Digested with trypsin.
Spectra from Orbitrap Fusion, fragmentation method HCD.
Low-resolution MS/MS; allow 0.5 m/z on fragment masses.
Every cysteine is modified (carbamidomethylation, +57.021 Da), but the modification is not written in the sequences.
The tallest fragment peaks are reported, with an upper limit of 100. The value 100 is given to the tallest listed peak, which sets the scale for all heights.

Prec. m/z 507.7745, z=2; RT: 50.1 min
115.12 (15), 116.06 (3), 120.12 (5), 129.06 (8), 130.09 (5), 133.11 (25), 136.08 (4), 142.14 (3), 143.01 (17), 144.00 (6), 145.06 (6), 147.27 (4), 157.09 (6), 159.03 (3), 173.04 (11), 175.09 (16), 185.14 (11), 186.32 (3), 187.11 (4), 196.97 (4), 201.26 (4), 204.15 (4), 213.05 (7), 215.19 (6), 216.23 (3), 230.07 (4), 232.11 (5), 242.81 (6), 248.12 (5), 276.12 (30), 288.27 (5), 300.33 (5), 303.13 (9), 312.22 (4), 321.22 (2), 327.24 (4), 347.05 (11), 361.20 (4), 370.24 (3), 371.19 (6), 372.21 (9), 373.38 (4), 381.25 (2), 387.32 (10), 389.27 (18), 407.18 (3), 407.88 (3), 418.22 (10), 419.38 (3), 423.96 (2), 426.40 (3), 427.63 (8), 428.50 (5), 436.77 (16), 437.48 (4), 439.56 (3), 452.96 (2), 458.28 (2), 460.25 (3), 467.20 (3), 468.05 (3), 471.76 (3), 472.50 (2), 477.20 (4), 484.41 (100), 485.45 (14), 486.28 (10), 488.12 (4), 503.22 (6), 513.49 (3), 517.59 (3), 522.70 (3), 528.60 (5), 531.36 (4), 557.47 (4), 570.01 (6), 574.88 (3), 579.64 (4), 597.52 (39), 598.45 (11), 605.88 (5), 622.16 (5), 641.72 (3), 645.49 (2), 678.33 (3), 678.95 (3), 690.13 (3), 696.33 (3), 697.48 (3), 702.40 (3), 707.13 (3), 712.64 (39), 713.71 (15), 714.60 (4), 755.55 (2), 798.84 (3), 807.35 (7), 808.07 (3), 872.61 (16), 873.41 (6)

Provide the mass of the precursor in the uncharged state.
1013.534 Da, where the mass equals 2 times (m/z − 1.00728).

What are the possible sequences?
AACDLPVLR
Certainty: 99%

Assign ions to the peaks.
[(115.12, "a_2"), (143.01, "b_2"), (175.09, "y_1"), (288.27, "y_2"), (303.13, "b_3"), (387.32, "y_3"), (418.22, "b_4"), (419.38, "b_4+i"), (436.77, "y_7^2"), (484.41, "y_4"), (485.45, "y_4+i"), (531.36, "b_5"), (597.52, "y_5"), (598.45, "y_5+i"), (712.64, "y_6"), (713.71, "y_6+i"), (872.61, "y_7"), (873.41, "y_7+i")]

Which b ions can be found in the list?
b2, b3, b4 and b5.

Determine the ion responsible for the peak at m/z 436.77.
m/z 436.77: y_7^2, the last 7 residues (CDLPVLR), charge 2+.

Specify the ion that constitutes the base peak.
m/z 484.41 is labelled y_4, which refers to the last 4 residues (PVLR), charge 1+.

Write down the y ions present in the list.
y1, y2, y3, y4, y5, y6 and y7.